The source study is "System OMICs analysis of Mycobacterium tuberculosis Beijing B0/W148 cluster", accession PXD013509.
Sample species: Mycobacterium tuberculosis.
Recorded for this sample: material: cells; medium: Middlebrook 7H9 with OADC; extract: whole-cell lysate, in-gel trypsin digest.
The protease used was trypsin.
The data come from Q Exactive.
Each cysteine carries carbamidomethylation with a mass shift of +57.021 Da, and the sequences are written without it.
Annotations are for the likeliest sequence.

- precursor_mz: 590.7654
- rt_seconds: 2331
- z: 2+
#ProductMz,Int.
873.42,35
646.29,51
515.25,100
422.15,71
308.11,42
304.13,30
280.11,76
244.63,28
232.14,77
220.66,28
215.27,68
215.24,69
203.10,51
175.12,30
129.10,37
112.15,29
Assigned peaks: 175.12 [y1 +R], 232.14 [y2 +G], 515.25 [y5 +PAD], 646.29 [y6 +M], 873.42 [y8 +NI], 308.11 [b2 +CF], 422.15 [b3 +N], 280.11 [a2]
Matches:
  CFNIMPADGR (99%)
Modified residues: only the fixed ones; Formula: C49H77N15O15S2; Theoretical neutral mass: 1179.5165 Da; Precursor error: -0.2 ppm; Share of listed intensity explained: 59%; Bond coverage: 6 of 9; From protein: Hydroxymycolate synthase MmaA4 (mmaA4, Q79FX8); Location: 163-172; Observed mass: 1179.516 Da; Order not fixed by the main ion series: C1-F2, P6-D8